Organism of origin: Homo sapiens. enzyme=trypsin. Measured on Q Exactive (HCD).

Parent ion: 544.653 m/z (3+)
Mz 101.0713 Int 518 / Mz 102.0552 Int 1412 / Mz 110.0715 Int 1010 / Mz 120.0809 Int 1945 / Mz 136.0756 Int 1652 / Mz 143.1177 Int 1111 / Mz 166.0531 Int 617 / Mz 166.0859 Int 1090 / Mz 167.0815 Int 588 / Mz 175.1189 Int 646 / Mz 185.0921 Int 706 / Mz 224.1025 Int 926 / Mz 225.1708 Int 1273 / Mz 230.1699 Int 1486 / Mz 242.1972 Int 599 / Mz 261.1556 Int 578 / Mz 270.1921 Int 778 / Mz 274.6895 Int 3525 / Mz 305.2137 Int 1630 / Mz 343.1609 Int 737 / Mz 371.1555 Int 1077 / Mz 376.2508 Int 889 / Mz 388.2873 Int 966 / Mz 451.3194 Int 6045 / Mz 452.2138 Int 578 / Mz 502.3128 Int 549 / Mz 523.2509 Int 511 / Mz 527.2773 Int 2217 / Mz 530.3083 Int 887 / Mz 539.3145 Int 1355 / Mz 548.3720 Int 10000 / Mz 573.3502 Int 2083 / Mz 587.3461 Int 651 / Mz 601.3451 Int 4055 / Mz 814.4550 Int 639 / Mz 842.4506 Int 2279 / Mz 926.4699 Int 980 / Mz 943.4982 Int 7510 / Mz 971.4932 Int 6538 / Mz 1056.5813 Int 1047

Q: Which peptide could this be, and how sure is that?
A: RIPYAPSGEIPK(+304.21) - almost certain

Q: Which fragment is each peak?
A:
102.0552: imm. E
136.0756: imm. Y
167.0815: internal PS-H2O
175.1189: b3-H2O 2+
185.0921: internal PS
242.1972: a2
270.1921: b2
274.6895: y2 2+
305.2137: intact tag
371.1555: internal PSGE
451.3194: y1
502.3128: a4
530.3083: b4
548.3720: y2
573.3502: a5
601.3451: b5
814.4550: a8
842.4506: b8
943.4982: a9
971.4932: b9

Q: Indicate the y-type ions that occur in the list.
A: y1 and y2.

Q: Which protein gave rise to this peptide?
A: UDP-glucose 6-dehydrogenase (UGDH, O60701), residues 470 to 481.